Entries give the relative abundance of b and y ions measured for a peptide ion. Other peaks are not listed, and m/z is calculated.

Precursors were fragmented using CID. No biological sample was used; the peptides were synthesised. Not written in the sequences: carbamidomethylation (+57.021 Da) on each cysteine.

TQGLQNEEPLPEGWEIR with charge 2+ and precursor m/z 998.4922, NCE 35
  (287.135,1) <b(3)>
  (288.203,2) <y(2)>
  (400.219,2) <b(4)>
  (417.246,5) <y(3)>
  (500.267,1) <y(8) 2+>
  (528.278,3) <b(5)>
  (603.325,2) <y(4)>
  (613.314,1) <y(10) 2+>
  (642.321,2) <b(6)>
  (660.346,16) <y(5)>
  (771.363,6) <b(7)>
  (789.389,4) <y(6)>
  (798.886,3) <y(13) 2+>
  (855.428,2) <y(14) 2+>
  (883.939,26) <y(15) 2+>
  (886.442,99) <y(7)>
  (900.406,19) <b(8)>
  (947.968,1) <y(16) 2+>
  (999.526,1) <y(8)>
  (1096.579,100) <y(9)>
  (1110.543,38) <b(10)>
  (1207.595,5) <b(11)>
  (1225.621,30) <y(10)>
  (1336.638,9) <b(12)>
  (1354.664,11) <y(11)>
  (1393.659,2) <b(13)>
  (1468.707,19) <y(12)>
  (1579.739,9) <b(14)>
  (1596.765,8) <y(13)>
  (1708.781,4) <b(15)>
  (1709.849,1) <y(14)>
  (1766.871,5) <y(15)>
  (1821.865,7) <b(16)>
  (1894.929,1) <y(16)>

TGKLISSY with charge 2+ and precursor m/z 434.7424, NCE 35
  (159.076,3) <b(2)>
  (182.081,47) <y(1)>
  (257.173,1) <b(5) 2+>
  (269.113,27) <y(2)>
  (287.171,5) <b(3)>
  (300.689,1) <b(6) 2+>
  (344.205,2) <b(7) 2+>
  (355.708,2) <y(6) 2+>
  (356.145,56) <y(3)>
  (384.219,1) <y(7) 2+>
  (400.255,8) <b(4)>
  (469.229,5) <y(4)>
  (513.340,100) <b(5)>
  (582.313,9) <y(5)>
  (600.372,28) <b(6)>
  (687.404,54) <b(7)>
  (710.408,10) <y(6)>
  (767.430,5) <y(7)>

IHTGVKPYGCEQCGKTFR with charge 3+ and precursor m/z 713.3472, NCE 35
  (212.121,1) <y(3) 2+>
  (251.150,29) <b(2)>
  (276.169,1) <y(4) 2+>
  (322.187,3) <y(2)>
  (352.198,6) <b(3)>
  (367.221,3) <b(7) 2+>
  (384.695,2) <y(6) 2+>
  (409.219,2) <b(4)>
  (423.235,8) <y(3)>
  (448.724,6) <y(7) 2+>
  (448.753,6) <b(8) 2+>
  (477.264,3) <b(9) 2+>
  (508.288,11) <b(5)>
  (513.245,6) <y(8) 2+>
  (551.330,4) <y(4)>
  (557.279,6) <b(10) 2+>
  (593.261,51) <y(9) 2+>
  (608.352,15) <y(5)>
  (621.771,12) <y(10) 2+>
  (621.800,12) <b(11) 2+>
  (636.383,11) <b(6)>
  (685.830,43) <b(12) 2+>
  (703.303,25) <y(11) 2+>
  (733.436,6) <b(7)>
  (751.829,50) <y(12) 2+>
  (765.845,3) <b(13) 2+>
  (768.382,12) <y(6)>
  (794.356,3) <b(14) 2+>
  (815.877,35) <y(13) 2+>
  (865.411,5) <y(14) 2+>
  (893.922,100) <y(15) 2+>
  (896.441,15) <y(7)>
  (896.499,15) <b(8)>
  (953.520,6) <b(9)>
  (982.461,4) <b(17) 2+>
  (1012.975,5) <y(17) 2+>
  (1025.483,5) <y(8)>
  (1113.551,4) <b(10)>
  (1185.514,8) <y(9)>
  (1242.535,8) <y(10)>
  (1242.594,8) <b(11)>
  (1370.652,1) <b(12)>
  (1405.599,1) <y(11)>
  (1502.651,11) <y(12)>

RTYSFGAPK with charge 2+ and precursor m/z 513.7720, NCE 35
  (147.113,1) <y(1)>
  (244.166,35) <y(2)>
  (258.156,1) <b(2)>
  (260.150,1) <y(5) 2+>
  (315.203,2) <y(3)>
  (328.164,1) <b(5) 2+>
  (356.674,1) <b(6) 2+>
  (372.224,5) <y(4)>
  (385.198,1) <y(7) 2+>
  (392.193,1) <b(7) 2+>
  (421.219,1) <b(3)>
  (440.719,3) <b(8) 2+>
  (508.251,2) <b(4)>
  (519.293,1) <y(5)>
  (606.325,2) <y(6)>
  (655.320,7) <b(5)>
  (712.341,8) <b(6)>
  (769.388,2) <y(7)>
  (783.378,100) <b(7)>
  (870.436,3) <y(8)>
  (880.431,3) <b(8)>

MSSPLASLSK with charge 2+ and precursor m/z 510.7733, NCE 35
  (147.113,1) <y(1)>
  (219.080,31) <b(2)>
  (234.145,4) <y(2)>
  (253.153,1) <y(5) 2+>
  (306.112,12) <b(3)>
  (309.695,2) <y(6) 2+>
  (347.229,4) <y(3)>
  (358.221,12) <y(7) 2+>
  (401.737,56) <y(8) 2+>
  (403.165,2) <b(4)>
  (434.261,13) <y(4)>
  (445.253,1) <y(9) 2+>
  (505.298,11) <y(5)>
  (516.249,1) <b(5)>
  (587.286,4) <b(6)>
  (618.382,9) <y(6)>
  (674.318,1) <b(7)>
  (715.435,98) <y(7)>
  (787.402,2) <b(8)>
  (802.467,100) <y(8)>
  (874.434,2) <b(9)>
  (889.499,55) <y(9)>

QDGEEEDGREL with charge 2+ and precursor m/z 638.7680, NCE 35
  (244.093,7) <b(2)>
  (261.145,5) <y(2)>
  (301.114,2) <b(3)>
  (359.672,1) <y(6) 2+>
  (417.246,8) <y(3)>
  (424.193,1) <y(7) 2+>
  (430.157,10) <b(4)>
  (474.267,65) <y(4)>
  (488.715,2) <y(8) 2+>
  (508.699,6) <b(9) 2+>
  (517.225,8) <y(9) 2+>
  (559.199,12) <b(5)>
  (573.221,30) <b(10) 2+>
  (574.739,7) <y(10) 2+>
  (589.294,100) <y(5)>
  (688.242,7) <b(6)>
  (718.337,78) <y(6)>
  (803.269,17) <b(7)>
  (847.379,67) <y(7)>
  (860.290,1) <b(8)>
  (976.422,4) <y(8)>
  (1016.392,6) <b(9)>
  (1033.443,32) <y(9)>
  (1145.434,1) <b(10)>
  (1148.470,3) <y(10)>

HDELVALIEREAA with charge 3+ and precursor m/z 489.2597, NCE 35
  (161.092,3) <y(2)>
  (248.114,1) <b(4) 2+>
  (253.093,1) <b(2)>
  (288.143,1) <y(5) 2+>
  (290.135,1) <y(3)>
  (297.648,2) <b(5) 2+>
  (333.166,10) <b(6) 2+>
  (344.685,14) <y(6) 2+>
  (382.136,2) <b(3)>
  (389.708,32) <b(7) 2+>
  (401.227,16) <y(7) 2+>
  (436.745,14) <y(8) 2+>
  (446.236,75) <y(4)>
  (446.250,75) <b(8) 2+>
  (495.220,1) <b(4)>
  (510.772,6) <b(9) 2+>
  (542.822,1) <y(10) 2+>
  (575.278,40) <y(5)>
  (588.822,15) <b(10) 2+>
  (594.288,9) <b(5)>
  (607.343,3) <y(11) 2+>
  (653.344,88) <b(11) 2+>
  (665.325,21) <b(6)>
  (688.862,100) <b(12) 2+>
  (778.409,21) <b(7)>
  (801.446,2) <y(7)>
  (872.484,1) <y(8)>
  (891.493,1) <b(8)>
  (1020.536,1) <b(9)>

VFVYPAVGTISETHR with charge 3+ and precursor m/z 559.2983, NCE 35
  (175.119,1) <y(1)>
  (207.116,1) <y(3) 2+>
  (247.144,12) <b(2)>
  (271.638,1) <y(4) 2+>
  (312.178,1) <y(2)>
  (315.154,1) <y(5) 2+>
  (346.213,3) <b(3)>
  (371.696,1) <y(6) 2+>
  (413.226,1) <y(3)>
  (422.220,1) <y(7) 2+>
  (450.730,1) <y(8) 2+>
  (500.265,1) <y(9) 2+>
  (509.276,1) <b(4)>
  (535.783,1) <y(10) 2+>
  (542.268,1) <y(4)>
  (584.309,8) <y(11) 2+>
  (606.329,1) <b(5)>
  (629.300,1) <y(5)>
  (665.841,26) <y(12) 2+>
  (677.366,1) <b(6)>
  (715.375,100) <y(13) 2+>
  (742.384,1) <y(6)>
  (776.434,1) <b(7)>
  (788.910,5) <y(14) 2+>
  (833.456,1) <b(8)>
  (843.432,1) <y(7)>
  (900.453,1) <y(8)>
  (999.522,1) <y(9)>
  (1070.559,1) <y(10)>
  (1167.612,1) <y(11)>